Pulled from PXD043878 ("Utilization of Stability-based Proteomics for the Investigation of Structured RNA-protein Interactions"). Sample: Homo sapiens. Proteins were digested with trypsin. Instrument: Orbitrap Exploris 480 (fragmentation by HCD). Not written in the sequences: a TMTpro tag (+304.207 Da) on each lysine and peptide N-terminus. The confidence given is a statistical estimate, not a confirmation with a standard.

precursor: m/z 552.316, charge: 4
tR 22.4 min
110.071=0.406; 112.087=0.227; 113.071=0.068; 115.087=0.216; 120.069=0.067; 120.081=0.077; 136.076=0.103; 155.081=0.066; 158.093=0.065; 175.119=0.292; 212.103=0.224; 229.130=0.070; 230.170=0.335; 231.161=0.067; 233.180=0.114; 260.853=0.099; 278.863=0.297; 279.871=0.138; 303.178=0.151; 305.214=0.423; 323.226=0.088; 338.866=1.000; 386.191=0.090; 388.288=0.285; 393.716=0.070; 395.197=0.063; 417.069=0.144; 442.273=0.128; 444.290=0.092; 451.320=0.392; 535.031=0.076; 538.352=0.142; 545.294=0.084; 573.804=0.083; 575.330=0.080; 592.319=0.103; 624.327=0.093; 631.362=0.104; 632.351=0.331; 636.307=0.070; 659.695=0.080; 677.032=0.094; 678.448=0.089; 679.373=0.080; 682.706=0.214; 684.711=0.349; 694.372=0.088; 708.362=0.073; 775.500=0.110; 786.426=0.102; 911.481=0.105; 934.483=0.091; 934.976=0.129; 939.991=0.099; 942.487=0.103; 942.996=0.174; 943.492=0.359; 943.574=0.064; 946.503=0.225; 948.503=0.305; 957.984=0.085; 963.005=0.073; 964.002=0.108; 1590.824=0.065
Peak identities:
m/z 451.320: y1
m/z 678.448: y3
m/z 775.500: y4
m/z 631.362: y9++
m/z 231.161: b1++
m/z 545.294: b9++
m/z 573.804: b10++
m/z 575.330: b2-NH3
m/z 632.351: b3-NH3
m/z 786.426: b5-NH3
m/z 393.716: b5-NH3++
m/z 112.087: imm(R-NH3)
m/z 305.214: intact tag
Assignment: RMGPGAASGGERPNLK
Estimated confidence: probable
PTMs: only the fixed ones
Theoretical neutral mass: 2205.2297 Da
Intensity explained: 21%
Backbone bonds with an ion: 7 of 15
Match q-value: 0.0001
From protein: Ras-related protein Rab-1B (RAB1B, Q9H0U4)
Location: 172-187
Observed mass: 2205.235 Da
Stretches of unproven order: M2-A7, S8-G9, E11-R12, N14-L15